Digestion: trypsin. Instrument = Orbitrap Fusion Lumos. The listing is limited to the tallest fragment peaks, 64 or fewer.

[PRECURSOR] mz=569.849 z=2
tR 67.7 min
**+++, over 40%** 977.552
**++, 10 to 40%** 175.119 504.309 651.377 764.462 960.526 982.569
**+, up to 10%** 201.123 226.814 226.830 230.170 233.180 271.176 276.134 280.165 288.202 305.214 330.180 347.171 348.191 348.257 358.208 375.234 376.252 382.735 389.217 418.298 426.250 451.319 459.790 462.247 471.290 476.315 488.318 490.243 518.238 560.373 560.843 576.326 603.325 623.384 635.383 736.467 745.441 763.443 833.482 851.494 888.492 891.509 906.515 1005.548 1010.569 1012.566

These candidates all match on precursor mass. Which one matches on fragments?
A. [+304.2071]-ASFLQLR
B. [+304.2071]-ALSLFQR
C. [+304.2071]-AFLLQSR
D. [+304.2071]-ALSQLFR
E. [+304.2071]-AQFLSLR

Result: E, [+304.2071]-AQFLSLR. Match counts for b and y ions: 5 for A, 3 for B, 3 for C, 3 for D and 11 for E.

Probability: 0.99
Peak identities: 175.119 y1, 271.176 y2-NH3, 288.202 y2, 305.214 cleaved tag, 330.180 internal FLS-H2O, 348.191 internal FLS, 348.257 a1, 358.208 y3-NH3, 375.234 y3, 376.252 b1, 389.217 internal QFL, 471.290 y4-NH3, 476.315 a2, 488.318 y4, 504.309 b2, 560.843 prec-H2O++, 623.384 a3, 635.383 y5, 651.377 b3, 736.467 a4, 745.441 y6-H2O, 763.443 y6, 764.462 b4, 833.482 b5-H2O, 851.494 b5